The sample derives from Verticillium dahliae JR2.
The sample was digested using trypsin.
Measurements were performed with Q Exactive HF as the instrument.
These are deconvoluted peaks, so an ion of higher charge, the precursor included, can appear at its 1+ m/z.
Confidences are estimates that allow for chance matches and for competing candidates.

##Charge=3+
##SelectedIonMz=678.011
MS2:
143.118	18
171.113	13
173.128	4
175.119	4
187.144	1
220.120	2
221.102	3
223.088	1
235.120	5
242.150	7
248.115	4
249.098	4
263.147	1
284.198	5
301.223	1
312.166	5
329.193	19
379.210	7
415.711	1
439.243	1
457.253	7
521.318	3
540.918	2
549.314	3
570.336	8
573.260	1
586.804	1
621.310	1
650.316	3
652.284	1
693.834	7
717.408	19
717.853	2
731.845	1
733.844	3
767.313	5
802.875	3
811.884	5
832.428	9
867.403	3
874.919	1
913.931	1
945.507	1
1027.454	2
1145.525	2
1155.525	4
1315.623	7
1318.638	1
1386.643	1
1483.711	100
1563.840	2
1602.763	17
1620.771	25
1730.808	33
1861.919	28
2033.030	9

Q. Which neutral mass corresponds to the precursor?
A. It comes to 2031.011 Da, via (m/z − 1.00728) × 3.

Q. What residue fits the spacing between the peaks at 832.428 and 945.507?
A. The peaks are 113.079 apart, matching leucine or isoleucine (L/I) with residue mass 113.084.

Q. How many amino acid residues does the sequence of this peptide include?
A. It contains 17 residues.

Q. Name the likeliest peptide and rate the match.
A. AVIQHPSH[Carbamidomethyl]C[Carbamidomethyl]LDFLQPGR
Probability: 0.90

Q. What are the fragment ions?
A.
143.12  a2+
171.11  b2+
175.12  y1+
235.12  internal HP
242.15  internal IQ
284.20  b3+
312.17  y3-NH3+
329.19  y3+
379.21  internal IQH
439.24  y4-H2O+
457.25  y4+
521.32  a5+
549.31  b5+
570.34  y5+
621.31  y15+++
650.32  y10++
652.28  internal PSH[Carbamidomethyl]C[Carbamidomethyl]L
693.83  y11++
717.41  y6+
731.85  b12++
733.84  y12-NH3++
767.31  internal PSH[Carbamidomethyl]C[Carbamidomethyl]LD
832.43  y7+
874.92  y14++
945.51  y8+
1315.62  b11+
1386.64  y11+
1483.71  y12+
1602.76  y13-H2O+
1620.77  y13+
1730.81  y14-H2O+
1861.92  y15+